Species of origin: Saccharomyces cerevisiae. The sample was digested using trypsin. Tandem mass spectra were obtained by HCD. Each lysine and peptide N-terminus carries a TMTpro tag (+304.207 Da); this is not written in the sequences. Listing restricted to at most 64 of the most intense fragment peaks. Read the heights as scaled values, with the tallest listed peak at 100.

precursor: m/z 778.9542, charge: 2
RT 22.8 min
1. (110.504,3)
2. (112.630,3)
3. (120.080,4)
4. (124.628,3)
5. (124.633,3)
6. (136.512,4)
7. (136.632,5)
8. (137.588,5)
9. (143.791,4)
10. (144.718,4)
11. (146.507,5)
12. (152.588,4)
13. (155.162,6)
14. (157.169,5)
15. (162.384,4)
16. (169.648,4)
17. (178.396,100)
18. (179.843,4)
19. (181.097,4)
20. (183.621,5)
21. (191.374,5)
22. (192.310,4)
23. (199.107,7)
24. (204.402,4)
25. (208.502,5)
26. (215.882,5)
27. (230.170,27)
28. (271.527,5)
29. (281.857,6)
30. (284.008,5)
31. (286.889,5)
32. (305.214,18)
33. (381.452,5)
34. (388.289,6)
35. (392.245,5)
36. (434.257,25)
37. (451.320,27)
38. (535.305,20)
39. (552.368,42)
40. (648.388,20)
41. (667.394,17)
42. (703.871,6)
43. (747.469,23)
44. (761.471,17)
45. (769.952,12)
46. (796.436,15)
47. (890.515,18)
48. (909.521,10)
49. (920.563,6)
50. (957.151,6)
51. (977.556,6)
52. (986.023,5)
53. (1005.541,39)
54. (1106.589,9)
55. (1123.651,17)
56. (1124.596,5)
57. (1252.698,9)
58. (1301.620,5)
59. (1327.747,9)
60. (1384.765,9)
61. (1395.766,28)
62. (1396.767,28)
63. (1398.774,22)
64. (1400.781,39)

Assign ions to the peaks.
m/z 451.320: y(1)
m/z 552.368: y(2)
m/z 667.394: y(3)
m/z 796.436: y(4)
m/z 909.521: y(5)
m/z 1123.651: y(7)
m/z 434.257: b(1)
m/z 535.305: b(2)
m/z 648.388: b(3)
m/z 761.471: b(4)
m/z 890.515: b(5)
m/z 1005.541: b(6)
m/z 1106.589: b(7)
m/z 769.952: parent-H2O^2+
m/z 305.214: tag ion

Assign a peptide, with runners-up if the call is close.
ETLLEDTK
Probability: 99%

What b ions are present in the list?
b1, b2, b3, b4, b5, b6 and b7.

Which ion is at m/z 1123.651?
Ion y(7) is the peak at m/z 1123.651: the last 7 residues (TLLEDTK), charge 1+.